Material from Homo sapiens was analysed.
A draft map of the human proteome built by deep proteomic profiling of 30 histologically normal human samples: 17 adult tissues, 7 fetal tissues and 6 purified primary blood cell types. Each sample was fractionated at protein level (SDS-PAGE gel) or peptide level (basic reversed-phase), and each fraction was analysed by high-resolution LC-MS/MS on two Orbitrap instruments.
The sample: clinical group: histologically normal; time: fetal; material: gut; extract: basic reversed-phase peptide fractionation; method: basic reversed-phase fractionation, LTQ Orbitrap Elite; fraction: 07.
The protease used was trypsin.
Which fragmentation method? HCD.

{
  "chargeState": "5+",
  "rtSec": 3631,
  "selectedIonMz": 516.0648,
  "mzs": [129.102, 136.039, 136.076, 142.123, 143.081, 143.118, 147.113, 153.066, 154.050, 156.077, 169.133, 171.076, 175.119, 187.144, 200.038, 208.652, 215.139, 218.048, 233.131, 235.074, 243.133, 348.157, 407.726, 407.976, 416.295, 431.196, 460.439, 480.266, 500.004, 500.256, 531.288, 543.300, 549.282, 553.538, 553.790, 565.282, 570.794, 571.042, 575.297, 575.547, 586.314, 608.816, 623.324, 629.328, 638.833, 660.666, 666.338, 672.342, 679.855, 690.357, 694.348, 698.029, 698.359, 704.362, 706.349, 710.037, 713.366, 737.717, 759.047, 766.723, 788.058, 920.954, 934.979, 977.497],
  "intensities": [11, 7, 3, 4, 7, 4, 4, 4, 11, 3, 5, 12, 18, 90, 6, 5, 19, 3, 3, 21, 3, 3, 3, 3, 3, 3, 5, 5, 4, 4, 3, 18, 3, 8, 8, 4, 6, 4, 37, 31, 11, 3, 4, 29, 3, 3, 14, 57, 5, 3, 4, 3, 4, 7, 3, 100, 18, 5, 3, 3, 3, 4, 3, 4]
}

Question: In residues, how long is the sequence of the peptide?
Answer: Number of residues: 21.

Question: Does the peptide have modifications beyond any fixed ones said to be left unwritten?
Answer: Yes, the peptide carries oxidation on M4.

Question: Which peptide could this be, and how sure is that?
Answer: TLSM[+15.9949]IEEEIRAAQEREEELKR (confidence 99%)

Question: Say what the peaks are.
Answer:
175.119	y1 +R
416.295	y3 +LK
208.652	y3^2
480.266	y7^2
608.816	y9^2 +QE
679.855	y11^2 +AA
543.300	y13^3 +IR
586.314	y14^3 +E
629.328	y15^3 +E
672.342	y16^3 +E
710.037	y17^3 +I
759.047	y18^3 +M[+15.9949]
788.058	y19^3 +S
215.139	b2 +TL
934.979	y15-NH3^2
431.196	b4-H2O
187.144	a2
143.081	internal AA
235.074	internal SM[+15.9949]
243.133	internal IE
348.157	internal LSM[+15.9949]

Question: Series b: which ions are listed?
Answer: b2.